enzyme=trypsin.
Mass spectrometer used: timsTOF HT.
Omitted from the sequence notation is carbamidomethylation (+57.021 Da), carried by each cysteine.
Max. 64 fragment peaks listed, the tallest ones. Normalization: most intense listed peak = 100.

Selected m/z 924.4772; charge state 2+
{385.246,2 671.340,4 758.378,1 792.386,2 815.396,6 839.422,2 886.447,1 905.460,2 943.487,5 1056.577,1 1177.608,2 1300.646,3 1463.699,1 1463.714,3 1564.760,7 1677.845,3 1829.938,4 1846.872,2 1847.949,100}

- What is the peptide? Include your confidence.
  GLLTYDEIKGSPYYTK
Reliability: very strong, 99%
Not ruled out: none

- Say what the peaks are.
  y5: 671.340
y6: 758.378
y7: 815.396
y8: 943.487
y9: 1056.577
y11: 1300.646
y12: 1463.699
y13: 1564.760
y14: 1677.845
y14++: 839.422
b4: 385.246
b7: 792.386
b8: 905.460
b11: 1177.608
precursor: 1847.949

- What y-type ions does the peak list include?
  y5, y6, y7, y8, y9, y11, y12, y13 and y14.

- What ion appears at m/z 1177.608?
  The signal at m/z 1177.608 corresponds to b11, namely the first 11 residues (GLLTYDEIKGS), charge 1+.